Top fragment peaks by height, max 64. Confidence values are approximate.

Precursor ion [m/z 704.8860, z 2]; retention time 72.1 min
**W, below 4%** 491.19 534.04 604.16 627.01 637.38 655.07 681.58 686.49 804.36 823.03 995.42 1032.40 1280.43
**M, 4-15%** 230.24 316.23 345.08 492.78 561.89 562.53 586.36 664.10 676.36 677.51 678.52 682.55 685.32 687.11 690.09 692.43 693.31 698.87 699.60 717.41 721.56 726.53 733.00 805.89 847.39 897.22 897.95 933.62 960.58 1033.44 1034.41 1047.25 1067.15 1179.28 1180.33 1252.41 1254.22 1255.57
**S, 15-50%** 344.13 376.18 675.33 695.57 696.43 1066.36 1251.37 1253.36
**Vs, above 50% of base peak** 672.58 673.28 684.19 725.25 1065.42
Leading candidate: [+229.1629]-NPAGDYWK[+229.1629] (confidence 95%)
Mods: a TMT 6/10/11-plex tag on the N-terminus and a TMT 6/10/11-plex tag on K8 | Elemental formula: C60[13C]8H99N13[15N]2O17 | Calculated mass: 1407.7552 Da | Precursor mass error: +1.6 ppm | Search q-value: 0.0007 | Order not shown by the fragments: P2-A3, G4-D5
Peak labels: 316.23 -> a1, 344.13 -> b1, 376.18 -> y1, 684.19 -> b5, 685.32 -> b5 13C, 695.57 -> p-H2O 2+, 725.25 -> y3, 847.39 -> b6, 897.22 -> y5, 1033.44 -> b7, 1034.41 -> b7 13C, 1065.42 -> y7, 1066.36 -> y7 13C

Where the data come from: Species in the dataset: Homo sapiens and Mus musculus. Experimental condition: material: hippocampus; tmt channels: Ubqln2 knockout and wild type littermates mixed; method: TMT10-plex SPS-MS3, Orbitrap Fusion; fraction: 9. For digestion, trypsin was used. Fragment ions were generated by CID. Fragment masses are of low resolution, good to about 0.5 m/z.